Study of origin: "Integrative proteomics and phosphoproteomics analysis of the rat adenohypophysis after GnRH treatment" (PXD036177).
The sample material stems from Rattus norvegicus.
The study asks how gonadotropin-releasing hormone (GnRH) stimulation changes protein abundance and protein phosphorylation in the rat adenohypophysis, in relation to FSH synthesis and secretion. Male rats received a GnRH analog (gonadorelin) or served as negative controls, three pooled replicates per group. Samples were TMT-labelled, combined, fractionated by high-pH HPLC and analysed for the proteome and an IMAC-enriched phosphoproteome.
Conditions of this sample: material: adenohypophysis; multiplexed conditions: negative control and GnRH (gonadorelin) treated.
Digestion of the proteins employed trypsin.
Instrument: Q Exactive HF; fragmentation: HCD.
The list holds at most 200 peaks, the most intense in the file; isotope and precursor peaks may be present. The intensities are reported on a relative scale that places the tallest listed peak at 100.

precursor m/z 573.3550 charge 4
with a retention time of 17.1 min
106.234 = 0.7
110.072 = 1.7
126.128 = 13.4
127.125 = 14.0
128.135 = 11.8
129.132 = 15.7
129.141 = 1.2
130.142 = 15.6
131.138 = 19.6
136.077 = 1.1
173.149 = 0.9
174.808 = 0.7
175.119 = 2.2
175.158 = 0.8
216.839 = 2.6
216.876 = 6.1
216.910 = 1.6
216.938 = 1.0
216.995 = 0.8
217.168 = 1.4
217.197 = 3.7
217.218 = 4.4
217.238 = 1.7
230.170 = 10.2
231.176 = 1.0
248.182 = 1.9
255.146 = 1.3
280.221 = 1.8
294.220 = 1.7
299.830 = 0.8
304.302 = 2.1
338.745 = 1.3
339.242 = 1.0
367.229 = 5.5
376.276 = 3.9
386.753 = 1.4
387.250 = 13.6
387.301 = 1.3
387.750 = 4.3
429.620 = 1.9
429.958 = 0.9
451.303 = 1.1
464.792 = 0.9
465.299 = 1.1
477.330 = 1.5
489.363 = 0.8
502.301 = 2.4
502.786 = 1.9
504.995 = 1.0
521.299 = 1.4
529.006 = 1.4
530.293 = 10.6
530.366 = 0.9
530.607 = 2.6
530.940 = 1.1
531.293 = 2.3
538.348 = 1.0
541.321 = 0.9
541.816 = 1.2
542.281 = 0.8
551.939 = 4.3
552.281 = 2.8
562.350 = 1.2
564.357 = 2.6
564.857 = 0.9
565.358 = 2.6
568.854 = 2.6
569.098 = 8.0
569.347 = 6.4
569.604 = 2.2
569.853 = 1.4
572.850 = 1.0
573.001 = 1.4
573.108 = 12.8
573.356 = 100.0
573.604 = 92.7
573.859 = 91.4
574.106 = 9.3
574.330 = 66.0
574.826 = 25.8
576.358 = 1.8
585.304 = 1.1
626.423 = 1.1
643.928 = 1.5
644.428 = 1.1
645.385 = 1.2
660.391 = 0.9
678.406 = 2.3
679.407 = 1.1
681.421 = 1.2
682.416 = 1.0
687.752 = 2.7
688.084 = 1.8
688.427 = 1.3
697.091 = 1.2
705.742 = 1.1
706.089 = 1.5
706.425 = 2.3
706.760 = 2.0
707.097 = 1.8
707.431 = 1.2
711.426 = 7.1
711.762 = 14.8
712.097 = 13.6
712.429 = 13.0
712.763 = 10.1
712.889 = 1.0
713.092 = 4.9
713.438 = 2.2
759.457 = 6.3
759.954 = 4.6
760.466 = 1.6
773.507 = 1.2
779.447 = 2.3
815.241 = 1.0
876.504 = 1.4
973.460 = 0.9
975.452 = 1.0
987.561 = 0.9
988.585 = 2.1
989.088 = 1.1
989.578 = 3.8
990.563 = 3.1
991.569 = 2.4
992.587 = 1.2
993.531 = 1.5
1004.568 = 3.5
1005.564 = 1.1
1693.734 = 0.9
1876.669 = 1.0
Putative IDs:
* (tmt)-K(tmt)ADGVK(tmt)PQTNSTK(tmt) - 99%
Precursor mass error: +3.5 ppm | Matched intensity: 60% | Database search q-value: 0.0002 | Protein: Calcium/calmodulin-dependent protein kinase type II subunit beta (Camk2b, P08413) | Position in protein: 348-360 | Organism: Rattus norvegicus
Fragment matches: reporter ion 126.128; reporter ion 127.125; reporter ion 128.135; reporter ion 129.132; reporter ion 129.141; reporter ion 130.142; reporter ion 131.138; cleaved tag 230.170; cleaved tag+i 231.176; b1²⁺ 294.220; y1 376.276; b3²⁺ 387.250; b3²⁺+i 387.750; b6³⁺ 429.620; b6³⁺+i 429.958; b5²⁺ 465.299; y2 477.330; y7²⁺ 502.786; b9³⁺ 538.348; y3 564.357; prec-H2O⁴⁺ 568.854; prec-NH3⁴⁺ 569.098; prec-NH3⁴⁺+i 569.347; prec⁴⁺ 573.356; prec⁴⁺+i 573.604; prec⁴⁺+2i 573.859; prec⁴⁺+3i 574.106; b10³⁺ 576.358; b6²⁺ 643.928; b6²⁺+i 644.428; y4-H2O 660.391; y4 678.406; y4+i 679.407; y8²⁺ 681.421; y10²⁺ 759.457; y10²⁺+i 759.954; b3 773.507; y5 779.447; y7 1004.568; y7+i 1005.564